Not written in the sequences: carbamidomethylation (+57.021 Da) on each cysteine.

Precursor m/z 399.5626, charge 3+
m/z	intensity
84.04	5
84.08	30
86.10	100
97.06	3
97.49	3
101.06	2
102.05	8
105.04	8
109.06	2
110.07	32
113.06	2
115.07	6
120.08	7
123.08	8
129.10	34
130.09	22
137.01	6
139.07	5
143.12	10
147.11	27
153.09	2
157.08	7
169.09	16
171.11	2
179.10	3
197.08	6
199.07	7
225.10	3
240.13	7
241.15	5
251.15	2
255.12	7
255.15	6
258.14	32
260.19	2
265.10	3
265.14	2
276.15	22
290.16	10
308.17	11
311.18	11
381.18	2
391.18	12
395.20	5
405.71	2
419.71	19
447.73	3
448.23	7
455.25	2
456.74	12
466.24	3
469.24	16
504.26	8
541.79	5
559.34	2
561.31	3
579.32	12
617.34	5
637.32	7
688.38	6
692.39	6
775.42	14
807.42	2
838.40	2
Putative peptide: LGIHSALLDEK at M+1
Match confidence: fairly confident, 90%
Other candidates: RKSHEAEVLK [doubtful, 5%]
Formula: C53H90N14O17
Explained intensity: 69%
Observed mass: 1195.666 Da (M+1 peak)
Ions assigned (first sequence):
84.04  imm E-H2O
84.08  imm K-NH3
86.10  imm L/I
102.05  imm E
110.07  imm H
129.10  y1-H2O
130.09  y1-NH3
143.12  a2
147.11  y1
171.11  b2
225.10  int(HS)
251.15  int(IH)
258.14  y2-H2O
276.15  y2
290.16  b6²⁺
308.17  int(GIH)
391.18  y3
447.73  y8-H2O²⁺
448.23  y8-NH3²⁺
456.74  y8²⁺
504.26  y4
541.79  y10²⁺
561.31  b6-H2O
579.32  b6
617.34  y5
688.38  y6
692.39  b7
775.42  y7

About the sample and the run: Organisms in this study: Macaca mulatta and Rattus norvegicus. The sample: material: dorsolateral prefrontal cortex; time: 7 years of age; age group: young; extract: heat-stable fraction, total lysate (unenriched). Proteins were digested with trypsin. Which instrument? Q Exactive.